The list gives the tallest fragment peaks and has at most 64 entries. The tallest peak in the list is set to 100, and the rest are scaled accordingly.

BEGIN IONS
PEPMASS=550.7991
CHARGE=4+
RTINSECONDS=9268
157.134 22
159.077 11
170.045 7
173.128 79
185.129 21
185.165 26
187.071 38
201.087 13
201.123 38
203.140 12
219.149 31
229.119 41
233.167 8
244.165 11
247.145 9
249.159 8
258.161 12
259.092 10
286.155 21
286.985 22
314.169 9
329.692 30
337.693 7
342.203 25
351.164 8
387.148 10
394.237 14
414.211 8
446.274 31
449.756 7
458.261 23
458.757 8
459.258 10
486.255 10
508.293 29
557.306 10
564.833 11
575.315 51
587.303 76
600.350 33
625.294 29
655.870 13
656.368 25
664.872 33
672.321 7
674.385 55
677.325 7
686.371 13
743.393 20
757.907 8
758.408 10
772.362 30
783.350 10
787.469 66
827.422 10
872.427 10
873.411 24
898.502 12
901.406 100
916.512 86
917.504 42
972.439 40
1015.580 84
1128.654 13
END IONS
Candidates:
- SLKEEVGEEAIVELVENGKK | confident, 99%
Modified residues: none | Molecular formula: C95H162N24O35 | Calculated monoisotopic mass: 2199.1634 Da | Precursor error: +1.7 ppm | Explained intensity: 67% | Protein match: Myosin-9 (MYH9, P35579) | Residues: 45-64 | Neutral mass: 2199.167 Da | Order taken from the database: S1-L2, K3-E4, N17-K20
Peak annotations: 157.134 = internal AI-CO; 159.077 = internal GE-CO; 173.128 = a_2; 185.129 = internal AI; 187.071 = internal GE; 201.087 = internal EA; 201.123 = b_2; 229.119 = internal EV; 259.092 = internal EE; 314.169 = internal EAI; 337.693 = y_6²⁺; 342.203 = internal IVE; 387.148 = internal GEEA; 394.237 = y_7²⁺; 446.274 = y_4; 449.756 = y_8-H2O²⁺; 458.261 = b_4; 458.757 = y_8²⁺; 486.255 = internal KEEV; 508.293 = y_9²⁺; 557.306 = y_5-H2O; 564.833 = y_10²⁺; 575.315 = y_5; 587.303 = b_5; 600.350 = y_11²⁺; 655.870 = y_12-H2O²⁺; 656.368 = y_6-H2O; 664.872 = y_12²⁺; 674.385 = y_6; 686.371 = b_6; 743.393 = b_7; 757.907 = y_14²⁺; 758.408 = y_14²⁺+i; 787.469 = y_7; 872.427 = b_8; 898.502 = y_8-H2O; 916.512 = y_8; 1015.580 = y_9; 1128.654 = y_10

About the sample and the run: Organism(s): Homo sapiens. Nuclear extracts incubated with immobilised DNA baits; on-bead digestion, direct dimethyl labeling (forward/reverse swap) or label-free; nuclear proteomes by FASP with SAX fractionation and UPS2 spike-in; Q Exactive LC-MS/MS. Recorded for this sample: material: peripheral blood mononuclear cell nuclear extract; treatment: none (nuclear proteome); extract: nuclear extract, FASP digest; method: label-free, SAX fractionation; fraction: SAX pH 4. The peptide ions were fragmented by HCD.